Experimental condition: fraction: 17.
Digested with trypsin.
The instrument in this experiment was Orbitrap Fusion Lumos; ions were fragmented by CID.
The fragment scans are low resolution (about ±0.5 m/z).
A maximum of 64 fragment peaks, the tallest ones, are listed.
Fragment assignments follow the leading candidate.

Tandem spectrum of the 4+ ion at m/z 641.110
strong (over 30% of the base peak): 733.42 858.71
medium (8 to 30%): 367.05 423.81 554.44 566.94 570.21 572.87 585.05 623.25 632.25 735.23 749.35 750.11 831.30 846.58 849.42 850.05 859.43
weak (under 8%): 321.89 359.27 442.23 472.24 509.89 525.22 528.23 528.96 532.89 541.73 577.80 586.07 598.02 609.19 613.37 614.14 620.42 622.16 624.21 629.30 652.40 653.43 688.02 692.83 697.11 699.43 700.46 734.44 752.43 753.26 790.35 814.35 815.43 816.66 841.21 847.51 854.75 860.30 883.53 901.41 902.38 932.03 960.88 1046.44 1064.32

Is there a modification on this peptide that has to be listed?
Reportable modification: yes; a TMT 6/10/11-plex tag on the N-terminus.

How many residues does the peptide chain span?
A total of 22 residues.

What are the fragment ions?
y3+ = 359.27 | y7+ = 699.43 | y8+ = 814.35 | y9+ = 901.41 | y13++ = 697.11 | y16++ = 858.71 | b4+ = 620.42 | b5+ = 733.42 | b6+ = 846.58 | b6++ = 423.81 | b12++ = 749.35 | b13++ = 831.30 | y16-H2O++ = 849.42 | b5+ isotope = 734.44 | b6+ isotope = 847.51

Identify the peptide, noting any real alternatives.
[+229.1629]-TAAFLLPILSQIYSDGPGEALR
Confidence: almost certain, 99%